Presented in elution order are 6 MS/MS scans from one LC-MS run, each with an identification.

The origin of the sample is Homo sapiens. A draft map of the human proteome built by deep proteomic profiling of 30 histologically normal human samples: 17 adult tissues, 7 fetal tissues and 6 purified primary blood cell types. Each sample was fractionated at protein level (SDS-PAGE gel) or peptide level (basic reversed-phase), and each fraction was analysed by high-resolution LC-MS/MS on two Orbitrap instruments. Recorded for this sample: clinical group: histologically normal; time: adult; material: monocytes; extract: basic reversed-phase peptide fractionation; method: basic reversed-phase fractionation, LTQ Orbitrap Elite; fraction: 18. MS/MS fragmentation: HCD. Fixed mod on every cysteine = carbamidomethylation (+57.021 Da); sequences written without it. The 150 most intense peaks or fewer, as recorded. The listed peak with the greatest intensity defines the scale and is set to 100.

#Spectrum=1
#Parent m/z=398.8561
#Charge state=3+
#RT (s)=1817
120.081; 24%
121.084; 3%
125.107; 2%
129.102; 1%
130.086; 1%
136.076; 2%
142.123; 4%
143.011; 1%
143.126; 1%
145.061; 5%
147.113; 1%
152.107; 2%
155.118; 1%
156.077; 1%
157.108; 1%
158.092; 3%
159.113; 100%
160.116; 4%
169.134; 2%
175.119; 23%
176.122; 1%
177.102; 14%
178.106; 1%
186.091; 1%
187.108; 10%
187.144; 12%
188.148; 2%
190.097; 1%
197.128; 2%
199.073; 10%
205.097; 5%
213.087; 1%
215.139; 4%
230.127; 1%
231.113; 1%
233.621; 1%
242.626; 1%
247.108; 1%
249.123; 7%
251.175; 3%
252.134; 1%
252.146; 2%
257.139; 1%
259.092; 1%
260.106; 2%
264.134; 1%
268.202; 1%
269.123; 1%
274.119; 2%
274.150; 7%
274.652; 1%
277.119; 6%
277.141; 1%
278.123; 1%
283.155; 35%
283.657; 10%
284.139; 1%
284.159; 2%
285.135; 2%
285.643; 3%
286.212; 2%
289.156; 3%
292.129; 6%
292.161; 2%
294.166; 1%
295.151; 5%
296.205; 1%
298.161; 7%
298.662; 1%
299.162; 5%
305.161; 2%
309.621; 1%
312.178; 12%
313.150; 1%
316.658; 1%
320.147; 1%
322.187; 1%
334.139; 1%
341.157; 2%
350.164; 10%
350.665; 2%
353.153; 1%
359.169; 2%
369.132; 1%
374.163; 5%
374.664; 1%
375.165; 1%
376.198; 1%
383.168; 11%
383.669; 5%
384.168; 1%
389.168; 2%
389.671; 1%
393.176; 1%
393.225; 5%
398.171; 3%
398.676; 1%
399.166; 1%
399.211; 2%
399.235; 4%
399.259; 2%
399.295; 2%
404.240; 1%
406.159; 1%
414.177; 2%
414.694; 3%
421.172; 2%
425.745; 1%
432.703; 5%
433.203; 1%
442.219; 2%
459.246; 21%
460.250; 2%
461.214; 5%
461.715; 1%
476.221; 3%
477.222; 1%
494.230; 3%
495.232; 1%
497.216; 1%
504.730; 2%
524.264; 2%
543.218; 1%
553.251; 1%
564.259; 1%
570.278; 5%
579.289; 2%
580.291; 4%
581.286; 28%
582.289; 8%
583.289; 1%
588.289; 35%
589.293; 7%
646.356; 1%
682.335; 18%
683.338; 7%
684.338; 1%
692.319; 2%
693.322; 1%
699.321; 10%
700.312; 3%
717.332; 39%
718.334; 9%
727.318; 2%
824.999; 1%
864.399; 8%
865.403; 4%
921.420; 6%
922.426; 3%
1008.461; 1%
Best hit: SVSGFEEFHR 99%
Precursor error: -0.1 ppm; Bonds covered: 8 of 9; Protein match: Thioredoxin domain-containing protein 17 (TXNDC17, Q9BRA2); Taxon: Homo sapiens
Matched peaks: 159.113: a2 | 717.332: y5 | 588.289: y4 | 120.081: imm(F) | 175.119: y1 | 459.246: y3 | 177.102: int. GF-CO | 312.178: y2 | 187.108: b2 | 699.321: y5-H2O | 350.164: y5-H2O²⁺ | 718.334: y5 M+1 | 864.399: y6 | 589.293: y4 M+1 | 249.123: int. FE-CO | 292.129: int. SGF | 921.420: y7 | 277.119: int. FE | 295.151: y2-NH3 | 205.097: int. GF | 432.703: y6²⁺ | 145.061: int. SG | 570.278: y4-H2O | 461.214: y7²⁺ | 865.403: y6 M+1 | 160.116: a2 M+1 | 121.084: imm(F) M+1 | 285.643: y4-H2O²⁺ | 158.092: y1-NH3 | 700.312: y5-NH3 | 922.426: y7 M+1 | 504.730: y8²⁺ | 350.665: y5-H2O²⁺ M+1 | 274.119: int. SGF-H2O | 460.250: y3 M+1 | 285.135: int. FH | 421.172: int. SGFE | 359.169: y5²⁺ | 442.219: y3-NH3 | 414.177: int. EFH | 259.092: int. EE | 334.139: int. GFE | 230.127: y3²⁺ | 178.106: int. GF-CO M+1 | 157.108: y1-H2O | 1008.461: y8 | 543.218: int. EEFH | 294.166: y2-H2O | 313.150: b4-H2O | 406.159: int. FEE | 461.715: y7²⁺ M+1 | 257.139: int. FH-CO | 278.123: int. FE M+1 | 176.122: y1 M+1 | 433.203: y6²⁺ M+1

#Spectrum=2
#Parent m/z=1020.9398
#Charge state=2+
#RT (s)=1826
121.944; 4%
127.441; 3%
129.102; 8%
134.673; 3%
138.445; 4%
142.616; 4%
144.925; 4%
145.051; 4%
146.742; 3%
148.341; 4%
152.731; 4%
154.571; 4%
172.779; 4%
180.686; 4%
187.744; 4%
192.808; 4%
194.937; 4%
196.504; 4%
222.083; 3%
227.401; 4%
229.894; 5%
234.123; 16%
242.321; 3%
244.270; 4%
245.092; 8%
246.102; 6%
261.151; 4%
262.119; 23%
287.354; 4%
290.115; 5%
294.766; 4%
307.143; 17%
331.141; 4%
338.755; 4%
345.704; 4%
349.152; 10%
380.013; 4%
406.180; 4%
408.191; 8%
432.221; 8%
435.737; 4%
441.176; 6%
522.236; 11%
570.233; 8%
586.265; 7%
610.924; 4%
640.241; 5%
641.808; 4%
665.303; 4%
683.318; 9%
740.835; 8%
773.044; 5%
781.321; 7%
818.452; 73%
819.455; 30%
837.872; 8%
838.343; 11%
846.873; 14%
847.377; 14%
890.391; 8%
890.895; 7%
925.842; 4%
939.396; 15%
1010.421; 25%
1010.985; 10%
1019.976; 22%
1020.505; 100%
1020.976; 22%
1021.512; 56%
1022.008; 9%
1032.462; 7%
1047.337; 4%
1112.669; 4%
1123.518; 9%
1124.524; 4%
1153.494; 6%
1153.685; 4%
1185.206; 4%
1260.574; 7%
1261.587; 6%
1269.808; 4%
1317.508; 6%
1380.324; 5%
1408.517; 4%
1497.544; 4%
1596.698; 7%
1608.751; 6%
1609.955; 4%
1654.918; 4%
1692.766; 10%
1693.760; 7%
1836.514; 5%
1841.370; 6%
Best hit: NFSPN[+0.9840]GYHIATGSGDNTCK 99%
Precursor error: +0.4 ppm; Bonds covered: 12 of 18; Protein match: U4/U6 small nuclear ribonucleoprotein Prp4 (PRPF4, O43172); Taxon: Homo sapiens
Matched peaks: 1010.421: y10 | 262.119: b2 | 307.143: y2 | 234.123: a2 | 939.396: y9 | 847.377: y16²⁺ M+1 | 846.873: y16²⁺ | 838.343: y8 | 522.236: y4 | 1692.766: y16 | 349.152: b3 | 683.318: int. PN[+0.9840]GYHI | 1123.518: y11 | 408.191: y3 | 890.391: y17²⁺ | 837.872: y16-H2O²⁺ | 245.092: b2-NH3 | 129.102: y1-H2O | 740.835: y14²⁺ | 570.233: int. PN[+0.9840]GYH | 890.895: y17²⁺ M+1 | 1260.574: b12 | 781.321: b7 | 1693.760: y16 M+1 | 1261.587: b12 M+1 | 290.115: y2-NH3 | 331.141: b3-H2O | 665.303: b13-H2O²⁺ | 1124.524: y11 M+1

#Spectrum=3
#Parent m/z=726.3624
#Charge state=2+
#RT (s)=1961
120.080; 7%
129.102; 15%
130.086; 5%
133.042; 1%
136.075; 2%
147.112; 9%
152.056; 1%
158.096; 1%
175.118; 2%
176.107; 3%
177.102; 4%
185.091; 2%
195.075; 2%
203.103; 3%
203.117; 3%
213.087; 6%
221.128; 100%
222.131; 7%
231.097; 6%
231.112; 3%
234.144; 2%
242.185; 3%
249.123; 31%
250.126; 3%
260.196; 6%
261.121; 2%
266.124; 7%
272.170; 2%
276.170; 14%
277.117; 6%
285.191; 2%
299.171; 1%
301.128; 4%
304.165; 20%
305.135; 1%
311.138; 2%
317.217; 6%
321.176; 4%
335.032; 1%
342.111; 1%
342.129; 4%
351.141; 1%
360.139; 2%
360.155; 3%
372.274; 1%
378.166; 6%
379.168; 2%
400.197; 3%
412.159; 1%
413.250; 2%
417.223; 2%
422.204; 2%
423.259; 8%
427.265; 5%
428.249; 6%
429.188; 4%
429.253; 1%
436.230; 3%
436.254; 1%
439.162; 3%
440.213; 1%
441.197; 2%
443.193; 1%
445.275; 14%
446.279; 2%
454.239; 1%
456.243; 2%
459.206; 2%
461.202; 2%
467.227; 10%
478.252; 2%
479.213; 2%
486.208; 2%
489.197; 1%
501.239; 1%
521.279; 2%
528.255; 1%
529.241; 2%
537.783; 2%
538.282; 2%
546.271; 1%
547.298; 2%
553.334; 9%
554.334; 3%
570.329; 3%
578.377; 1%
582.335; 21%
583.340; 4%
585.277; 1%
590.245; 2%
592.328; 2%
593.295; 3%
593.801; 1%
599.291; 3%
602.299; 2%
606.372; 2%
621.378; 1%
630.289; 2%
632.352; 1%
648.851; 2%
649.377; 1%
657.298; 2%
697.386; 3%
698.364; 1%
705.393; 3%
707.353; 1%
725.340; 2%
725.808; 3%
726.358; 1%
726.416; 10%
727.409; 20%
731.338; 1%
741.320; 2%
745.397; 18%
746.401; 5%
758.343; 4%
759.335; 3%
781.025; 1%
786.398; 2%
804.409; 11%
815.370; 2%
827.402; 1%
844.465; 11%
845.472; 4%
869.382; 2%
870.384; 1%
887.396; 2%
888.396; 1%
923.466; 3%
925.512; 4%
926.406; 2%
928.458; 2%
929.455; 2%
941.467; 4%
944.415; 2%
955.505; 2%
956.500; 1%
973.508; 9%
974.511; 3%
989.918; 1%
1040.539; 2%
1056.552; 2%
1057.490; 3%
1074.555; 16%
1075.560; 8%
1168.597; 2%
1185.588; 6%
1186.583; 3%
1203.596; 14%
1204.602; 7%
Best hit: TFETEVYHQGLK 99%
Precursor error: +0.7 ppm; Bonds covered: 10 of 11; Protein match: Signal transducer and activator of transcription 3 (STAT3, P40763); Taxon: Homo sapiens
Matched peaks: 221.128: a2 | 249.123: b2 | 582.335: y5 | 745.397: y6 | 1074.555: y9 | 129.102: y1-H2O | 1203.596: y10 | 445.275: y4 | 844.465: y7 | 973.508: y8 | 147.112: y1 | 1075.560: y9 M+1 | 222.131: a2 M+1 | 1204.602: y10 M+1 | 120.080: imm(F) | 266.124: int. HQ | 231.097: int. ET | 277.117: int. FE | 378.166: b3 | 428.249: y4-NH3 | 213.087: int. ET-H2O | 260.196: y2 | 317.217: y3 | 1185.588: y10-H2O | 746.401: y6 M+1 | 427.265: y4-H2O | 130.086: y1-NH3 | 845.472: y7 M+1 | 583.340: y5 M+1 | 301.128: int. YH | 342.129: int. ETE-H2O | 429.188: int. YHQ | 974.511: y8 M+1 | 436.230: int. HQGL | 203.103: int. ET-CO | 1186.583: y10-H2O M+1 | 242.185: y2-H2O | 250.126: b2 M+1 | 593.295: y10-H2O²⁺ | 360.155: b3-H2O | 231.112: b2-H2O | 400.197: int. VYH | 602.299: y10²⁺ | 1056.552: y9-H2O | 955.505: y8-H2O | 136.075: imm(Y) | 537.783: y9²⁺ | 461.202: b4-H2O | 479.213: b4 | 446.279: y4 M+1 | 590.245: b5-H2O | 486.208: int. YHQG | 529.241: int. EVYH | 478.252: y8-H2O²⁺ | 360.139: int. ETE | 459.206: int. ETEV | 379.168: b3 M+1 | 538.282: y9²⁺ M+1 | 299.171: int. QGL | 593.801: y10-H2O²⁺ M+1 | 956.500: y8-H2O M+1 | 726.358: precursor²⁺ | 528.255: int. VYHQ | 429.253: y4-NH3 M+1

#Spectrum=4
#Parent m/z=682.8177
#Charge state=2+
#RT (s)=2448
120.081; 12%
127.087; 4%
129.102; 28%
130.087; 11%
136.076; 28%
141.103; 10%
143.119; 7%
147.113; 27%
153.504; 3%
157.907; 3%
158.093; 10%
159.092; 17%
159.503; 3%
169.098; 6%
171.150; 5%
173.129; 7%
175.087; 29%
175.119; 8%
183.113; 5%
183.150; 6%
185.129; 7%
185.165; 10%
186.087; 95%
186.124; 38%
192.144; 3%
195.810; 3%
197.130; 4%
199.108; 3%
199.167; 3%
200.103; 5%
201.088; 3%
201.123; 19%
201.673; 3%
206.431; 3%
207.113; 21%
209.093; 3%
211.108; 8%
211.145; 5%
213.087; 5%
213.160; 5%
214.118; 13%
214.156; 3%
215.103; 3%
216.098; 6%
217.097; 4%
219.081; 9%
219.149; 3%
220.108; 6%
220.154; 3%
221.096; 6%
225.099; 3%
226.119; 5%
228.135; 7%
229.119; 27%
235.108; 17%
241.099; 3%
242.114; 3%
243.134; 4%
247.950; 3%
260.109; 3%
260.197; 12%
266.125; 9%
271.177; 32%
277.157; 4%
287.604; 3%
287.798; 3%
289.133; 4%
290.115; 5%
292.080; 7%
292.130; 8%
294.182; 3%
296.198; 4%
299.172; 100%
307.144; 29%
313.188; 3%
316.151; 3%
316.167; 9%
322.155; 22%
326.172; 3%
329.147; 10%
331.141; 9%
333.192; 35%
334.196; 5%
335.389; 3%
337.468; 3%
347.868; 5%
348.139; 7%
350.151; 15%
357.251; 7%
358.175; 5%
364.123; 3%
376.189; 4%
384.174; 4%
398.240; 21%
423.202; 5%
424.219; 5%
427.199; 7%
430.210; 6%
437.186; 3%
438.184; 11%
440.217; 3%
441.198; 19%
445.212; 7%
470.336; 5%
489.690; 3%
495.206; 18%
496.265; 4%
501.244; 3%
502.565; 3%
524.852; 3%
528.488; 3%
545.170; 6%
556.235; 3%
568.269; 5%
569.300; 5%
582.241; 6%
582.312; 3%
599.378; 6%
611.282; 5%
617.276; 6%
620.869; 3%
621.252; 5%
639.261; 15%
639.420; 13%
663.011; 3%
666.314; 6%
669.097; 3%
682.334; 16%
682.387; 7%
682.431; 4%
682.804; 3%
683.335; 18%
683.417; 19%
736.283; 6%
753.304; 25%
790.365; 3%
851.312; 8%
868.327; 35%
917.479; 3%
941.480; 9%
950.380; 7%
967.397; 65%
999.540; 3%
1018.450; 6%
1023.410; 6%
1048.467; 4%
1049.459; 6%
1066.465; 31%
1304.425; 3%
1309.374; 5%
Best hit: [+43.0058]-AALVVDNGSGMCK 99%
Precursor error: -1.2 ppm; Bonds covered: 11 of 12; Protein match: Actin, cytoplasmic 1 (ACTB, P60709); Taxon: Homo sapiens
Matched peaks: 299.172: b3 | 186.087: b2 | 967.397: y9 | 868.327: y8 | 271.177: a3 | 1066.465: y10 | 307.144: y2 | 129.102: y1-H2O | 147.113: y1 | 753.304: y7 | 398.240: b4 | 495.206: y4 | 639.261: y6 | 438.184: y3 | 130.087: y1-NH3 | 158.093: a2 | 329.147: int. VDN | 185.165: int. LV-CO | 292.080: int. MC | 950.380: y9-NH3 | 185.129: int. AL | 582.241: y5 | 736.283: y7-NH3 | 621.252: y6-H2O | 213.160: int. LV | 290.115: y2-NH3 | 289.133: y2-H2O | 215.103: int. VD

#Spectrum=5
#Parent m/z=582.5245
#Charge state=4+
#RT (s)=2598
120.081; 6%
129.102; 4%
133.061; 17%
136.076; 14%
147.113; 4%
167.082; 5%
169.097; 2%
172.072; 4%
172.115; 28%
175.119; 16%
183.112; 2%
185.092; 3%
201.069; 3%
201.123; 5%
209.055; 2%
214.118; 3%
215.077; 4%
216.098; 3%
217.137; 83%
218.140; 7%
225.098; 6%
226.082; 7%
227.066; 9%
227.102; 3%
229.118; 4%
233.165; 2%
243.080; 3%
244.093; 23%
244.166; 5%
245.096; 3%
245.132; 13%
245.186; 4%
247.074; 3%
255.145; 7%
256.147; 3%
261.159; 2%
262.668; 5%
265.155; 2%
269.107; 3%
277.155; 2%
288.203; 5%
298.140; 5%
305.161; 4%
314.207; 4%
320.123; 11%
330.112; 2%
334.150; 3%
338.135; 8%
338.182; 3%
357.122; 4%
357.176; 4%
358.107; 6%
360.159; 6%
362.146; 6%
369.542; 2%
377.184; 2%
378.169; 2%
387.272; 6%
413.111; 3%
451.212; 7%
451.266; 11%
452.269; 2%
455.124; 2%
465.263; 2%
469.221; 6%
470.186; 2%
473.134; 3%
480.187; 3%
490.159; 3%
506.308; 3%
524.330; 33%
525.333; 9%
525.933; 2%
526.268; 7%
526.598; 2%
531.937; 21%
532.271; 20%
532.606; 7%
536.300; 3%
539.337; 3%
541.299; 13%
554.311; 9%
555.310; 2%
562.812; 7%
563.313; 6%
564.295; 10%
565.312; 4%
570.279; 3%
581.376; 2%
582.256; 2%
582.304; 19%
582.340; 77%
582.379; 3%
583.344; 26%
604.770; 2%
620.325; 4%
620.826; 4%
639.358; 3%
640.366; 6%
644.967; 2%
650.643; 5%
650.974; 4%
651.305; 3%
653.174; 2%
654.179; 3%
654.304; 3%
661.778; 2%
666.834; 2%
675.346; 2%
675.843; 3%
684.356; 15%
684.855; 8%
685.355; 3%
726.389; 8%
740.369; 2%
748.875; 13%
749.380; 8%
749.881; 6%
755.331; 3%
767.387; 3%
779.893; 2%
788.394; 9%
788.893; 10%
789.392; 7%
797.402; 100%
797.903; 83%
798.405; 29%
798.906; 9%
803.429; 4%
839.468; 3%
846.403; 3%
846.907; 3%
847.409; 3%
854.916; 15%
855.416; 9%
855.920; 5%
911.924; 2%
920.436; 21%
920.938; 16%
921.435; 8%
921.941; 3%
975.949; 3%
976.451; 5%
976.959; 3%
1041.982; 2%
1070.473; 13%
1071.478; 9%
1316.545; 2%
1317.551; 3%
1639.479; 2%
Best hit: MLDQMDPEQDREISDHVLR 99%
Precursor error: +0.3 ppm; Bonds covered: 16 of 18; Protein match: DNA replication licensing factor MCM3 (MCM3, P25205); Taxon: Homo sapiens
Matched peaks: 797.402: y13²⁺ | 797.903: y13²⁺ M+1 | 217.137: a2 | 524.330: y4 | 798.405: y13²⁺ M+2 | 244.093: int. DQ | 531.937: y13³⁺ | 920.436: y15²⁺ | 532.271: y13³⁺ M+1 | 920.938: y15²⁺ M+1 | 175.119: y1 | 854.916: y14²⁺ | 684.356: y11²⁺ | 748.875: y12²⁺ | 245.132: b2 | 788.893: y13-NH3²⁺ | 788.394: y13-H2O²⁺ | 798.906: y13²⁺ M+3 | 855.416: y14²⁺ M+1 | 525.333: y4 M+1 | 726.389: y6 | 684.855: y11²⁺ M+1 | 921.435: y15²⁺ M+2 | 749.380: y12²⁺ M+1 | 562.812: y9²⁺ | 532.606: y13³⁺ M+2 | 789.392: y13-NH3²⁺ M+1 | 218.140: a2 M+1 | 563.313: y9²⁺ M+1 | 749.881: y12²⁺ M+2 | 387.272: y3 | 360.159: b3 | 201.123: int. IS | 288.203: y2 | 262.668: y4²⁺ | 855.920: y14²⁺ M+2 | 976.451: y16-NH3²⁺ M+1 | 229.118: int. LD | 357.176: int. LDQ | 620.826: y10²⁺ M+1 | 620.325: y10²⁺ | 639.358: y5 | 675.843: y11-NH3²⁺ | 570.279: y14³⁺ | 976.959: y16-NH3²⁺ M+2 | 846.403: y14-NH3²⁺ | 245.096: int. DQ M+1 | 975.949: y16-NH3²⁺ | 490.159: int. DQMD | 216.098: int. DQ-CO | 685.355: y11²⁺ M+2 | 846.907: y14-NH3²⁺ M+1 | 227.102: int. PE | 839.468: y7 | 847.409: y14-NH3²⁺ M+2 | 247.074: int. MD | 755.331: int. PEQDRE | 921.941: y15²⁺ M+3 | 183.112: int. IS-H2O | 675.346: y11-H2O²⁺ | 740.369: y12-NH3²⁺ | 911.924: y15-NH3²⁺ | 1041.982: y17²⁺ | 470.186: int. DPEQ

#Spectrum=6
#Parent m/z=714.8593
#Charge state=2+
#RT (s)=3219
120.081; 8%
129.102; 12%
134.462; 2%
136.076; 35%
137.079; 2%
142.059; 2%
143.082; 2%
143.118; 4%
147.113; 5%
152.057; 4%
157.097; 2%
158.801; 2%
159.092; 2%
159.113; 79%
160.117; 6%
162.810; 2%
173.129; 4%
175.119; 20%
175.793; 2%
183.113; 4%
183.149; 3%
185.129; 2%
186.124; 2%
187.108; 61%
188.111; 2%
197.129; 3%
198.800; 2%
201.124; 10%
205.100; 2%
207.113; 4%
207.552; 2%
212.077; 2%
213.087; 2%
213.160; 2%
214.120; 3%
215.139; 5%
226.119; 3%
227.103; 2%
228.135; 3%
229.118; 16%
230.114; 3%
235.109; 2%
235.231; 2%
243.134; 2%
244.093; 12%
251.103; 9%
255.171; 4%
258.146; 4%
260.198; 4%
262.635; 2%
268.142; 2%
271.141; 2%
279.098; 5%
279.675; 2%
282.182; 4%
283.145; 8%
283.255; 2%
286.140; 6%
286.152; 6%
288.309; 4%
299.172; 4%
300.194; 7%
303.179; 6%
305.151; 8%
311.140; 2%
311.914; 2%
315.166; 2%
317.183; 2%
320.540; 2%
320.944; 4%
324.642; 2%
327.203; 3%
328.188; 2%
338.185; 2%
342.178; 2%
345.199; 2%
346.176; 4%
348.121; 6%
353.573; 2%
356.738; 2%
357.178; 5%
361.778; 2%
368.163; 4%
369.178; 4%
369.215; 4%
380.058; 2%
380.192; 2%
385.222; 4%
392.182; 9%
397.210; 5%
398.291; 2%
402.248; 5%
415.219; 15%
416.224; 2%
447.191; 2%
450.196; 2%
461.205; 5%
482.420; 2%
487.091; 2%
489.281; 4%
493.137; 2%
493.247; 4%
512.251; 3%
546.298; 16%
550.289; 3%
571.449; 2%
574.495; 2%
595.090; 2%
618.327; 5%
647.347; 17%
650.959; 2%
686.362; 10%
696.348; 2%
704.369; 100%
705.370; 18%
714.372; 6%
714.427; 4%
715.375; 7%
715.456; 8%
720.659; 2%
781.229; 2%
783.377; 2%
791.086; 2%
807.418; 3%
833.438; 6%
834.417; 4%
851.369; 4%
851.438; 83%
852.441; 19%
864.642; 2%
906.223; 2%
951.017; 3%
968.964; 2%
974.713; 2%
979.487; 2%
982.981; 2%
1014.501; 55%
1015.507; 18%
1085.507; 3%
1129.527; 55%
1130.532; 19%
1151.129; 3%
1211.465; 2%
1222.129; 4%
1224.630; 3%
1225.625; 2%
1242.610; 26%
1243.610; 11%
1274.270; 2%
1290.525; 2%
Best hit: SVLDYFGTGSVQR 99%
Precursor error: -0.3 ppm; Bonds covered: 11 of 12; Protein match: Replication factor C subunit 1 (RFC1, P35251); Taxon: Homo sapiens
Matched peaks: 704.369: y7 | 851.438: y8 | 159.113: a2 | 187.108: b2 | 1129.527: y10 | 1014.501: y9 | 136.076: imm(Y) | 1242.610: y11 | 175.119: y1 | 852.441: y8 M+1 | 1130.532: y10 M+1 | 1015.507: y9 M+1 | 705.370: y7 M+1 | 647.347: y6 | 546.298: y5 | 229.118: int. LD | 415.219: b4 | 1243.610: y11 M+1 | 686.362: y7-H2O | 201.124: int. LD-CO | 392.182: int. LDY | 251.103: int. DY-CO | 120.081: imm(F) | 283.145: int. YF-CO | 300.194: b3 | 286.152: y2-NH3 | 303.179: y2 | 160.117: a2 M+1 | 402.248: y3 | 279.098: int. DY | 397.210: b4-H2O | 834.417: y8-NH3 | 489.281: y4 | 282.182: b3-H2O | 385.222: y3-NH3 | 368.163: int. YFG | 228.135: int. VQ | 311.140: int. YF | 328.188: int. VLD | 315.166: int. SVQ | 137.079: imm(Y) M+1 | 416.224: b4 M+1 | 213.160: int. VL | 188.111: b2 M+1